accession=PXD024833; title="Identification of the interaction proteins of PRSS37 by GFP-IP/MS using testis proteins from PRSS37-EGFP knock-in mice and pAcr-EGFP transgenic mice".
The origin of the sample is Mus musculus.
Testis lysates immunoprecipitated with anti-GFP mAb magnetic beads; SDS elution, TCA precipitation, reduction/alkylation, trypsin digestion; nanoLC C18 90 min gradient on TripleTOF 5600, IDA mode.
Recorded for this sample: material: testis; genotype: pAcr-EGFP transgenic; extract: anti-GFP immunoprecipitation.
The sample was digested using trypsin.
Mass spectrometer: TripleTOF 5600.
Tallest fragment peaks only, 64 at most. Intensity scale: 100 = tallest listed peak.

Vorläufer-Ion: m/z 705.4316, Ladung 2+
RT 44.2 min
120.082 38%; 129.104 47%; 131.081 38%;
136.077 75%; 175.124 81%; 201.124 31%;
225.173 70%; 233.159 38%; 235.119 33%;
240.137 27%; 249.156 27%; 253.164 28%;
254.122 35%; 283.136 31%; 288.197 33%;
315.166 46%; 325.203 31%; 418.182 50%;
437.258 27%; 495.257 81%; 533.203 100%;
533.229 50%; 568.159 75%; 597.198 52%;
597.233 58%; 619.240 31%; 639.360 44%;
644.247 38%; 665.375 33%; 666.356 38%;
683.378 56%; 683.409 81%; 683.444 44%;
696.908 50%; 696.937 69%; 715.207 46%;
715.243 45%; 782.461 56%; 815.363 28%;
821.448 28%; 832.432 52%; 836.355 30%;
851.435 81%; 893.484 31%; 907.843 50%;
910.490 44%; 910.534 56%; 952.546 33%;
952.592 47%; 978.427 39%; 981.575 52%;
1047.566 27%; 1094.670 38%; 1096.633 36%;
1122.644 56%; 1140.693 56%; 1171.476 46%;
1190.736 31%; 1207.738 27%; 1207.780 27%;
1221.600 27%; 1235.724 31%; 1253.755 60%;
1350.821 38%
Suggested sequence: RLSTPAGVQVILR (0.99)
Error: -2.0 ppm
Intensity explained: 20%
Cleavages seen: 7 of 12
Taxon: Mus musculus
Precursor neutral mass: 1408.849 Da
Residues the ladder does not order: S3-T4, P5-G7, Q9-I11
Annotated peaks: 253.16 = b2-NH3; 665.38 = b7-H2O; 666.36 = b7-NH3; 683.38 = b7; 696.91 = precursor-NH3(2+); 782.46 = b8; 893.48 = b9-NH3; 952.59 = y9; 1094.67 = a11; 1122.64 = b11; 1140.69 = y11; 1235.72 = b12; 1253.76 = y12